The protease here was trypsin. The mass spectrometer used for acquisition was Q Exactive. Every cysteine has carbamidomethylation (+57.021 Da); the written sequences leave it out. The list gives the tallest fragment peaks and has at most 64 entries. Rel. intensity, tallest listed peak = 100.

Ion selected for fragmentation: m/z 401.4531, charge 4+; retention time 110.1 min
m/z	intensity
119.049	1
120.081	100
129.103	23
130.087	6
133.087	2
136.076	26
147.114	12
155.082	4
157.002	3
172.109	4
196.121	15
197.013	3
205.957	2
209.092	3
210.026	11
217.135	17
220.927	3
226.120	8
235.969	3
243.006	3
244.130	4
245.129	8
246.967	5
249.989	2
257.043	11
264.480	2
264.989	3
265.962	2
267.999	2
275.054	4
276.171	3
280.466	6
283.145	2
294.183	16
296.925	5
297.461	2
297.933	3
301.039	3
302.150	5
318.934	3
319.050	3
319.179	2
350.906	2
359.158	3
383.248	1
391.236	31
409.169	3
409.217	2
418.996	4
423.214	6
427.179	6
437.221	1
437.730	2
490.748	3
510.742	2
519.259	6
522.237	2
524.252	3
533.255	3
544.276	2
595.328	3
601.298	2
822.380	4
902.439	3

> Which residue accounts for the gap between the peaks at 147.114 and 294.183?
Observed 147.069, residue mass 147.068, matched to phenylalanine (F).

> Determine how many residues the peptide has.
Peptide length = 14 residues.

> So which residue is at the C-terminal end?
K = lysine.

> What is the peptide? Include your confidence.
DKDGKPGFYGFPFK
How sure: 99%
Alternative assignments: n/a

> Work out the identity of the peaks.
| m/z | ion |
|---|---|
| 147.11 | y1 |
| 294.18 | y2 |
| 391.24 | y3 |
| 196.12 | y3++ |
| 595.33 | y5 |
| 244.13 | b2 |
| 359.16 | b3 |
| 544.28 | b5 |
| 423.21 | b8++ |
| 533.26 | b10++ |
| 129.10 | y1-H2O |
| 130.09 | y1-NH3 |
| 276.17 | y2-H2O |
| 226.12 | b2-H2O |
| 524.25 | b10-H2O++ |
| 155.08 | int(PG) |
| 217.14 | int(FP-CO) |
| 245.13 | int(FP) |
| 302.15 | int(PGF) |
| 522.24 | int(PGFYG) |
| 120.08 | imm(F) |
| 136.08 | imm(Y) |

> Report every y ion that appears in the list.
y1, y2, y3 and y5.